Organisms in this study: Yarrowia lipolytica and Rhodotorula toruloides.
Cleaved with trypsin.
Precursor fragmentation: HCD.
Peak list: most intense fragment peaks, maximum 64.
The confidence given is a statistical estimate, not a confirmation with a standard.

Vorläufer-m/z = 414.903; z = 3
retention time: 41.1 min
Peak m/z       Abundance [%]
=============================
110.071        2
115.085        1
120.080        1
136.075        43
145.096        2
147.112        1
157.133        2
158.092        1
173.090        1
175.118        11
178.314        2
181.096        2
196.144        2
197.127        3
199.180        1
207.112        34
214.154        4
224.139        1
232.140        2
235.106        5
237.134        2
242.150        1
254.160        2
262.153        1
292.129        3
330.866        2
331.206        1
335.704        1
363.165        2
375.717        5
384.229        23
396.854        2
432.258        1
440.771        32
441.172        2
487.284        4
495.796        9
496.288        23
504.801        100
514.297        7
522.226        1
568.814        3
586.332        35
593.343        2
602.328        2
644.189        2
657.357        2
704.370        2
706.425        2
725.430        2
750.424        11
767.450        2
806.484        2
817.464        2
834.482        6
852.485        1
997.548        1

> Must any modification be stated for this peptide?
No, none.

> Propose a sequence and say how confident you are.
AYQLPRPIER (almost certain)

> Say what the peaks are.
imm(Y) 136.08
y1-NH3 158.09
y1 175.12
a2 207.11
internal-QL-CO 214.15
b2 235.11
internal-QL 242.15
internal-PR 254.16
internal-YQ 292.13
y5++ 335.70
b3 363.17
y6-NH3++ 375.72
y6++ 384.23
y7-NH3++ 432.26
y7++ 440.77
y8-H2O++ 495.80
y4-H2O 496.29
y8++ 504.80
y4 514.30
y9++ 586.33
internal-PRPIE 593.34
y6-NH3 750.42
y6 767.45

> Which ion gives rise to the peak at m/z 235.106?
The ion at m/z 235.106 is b2, corresponding to the first 2 residues (AY), charge 1+.

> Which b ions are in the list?
b2 and b3.

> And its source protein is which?
Small ribosomal subunit protein mS29 (AAT19DRAFT_16410, A0A2T0A3E7, Rhodotorula toruloides), residues 107 to 116; it is shared, with other genes numbering 2.

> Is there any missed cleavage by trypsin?
No missed sites.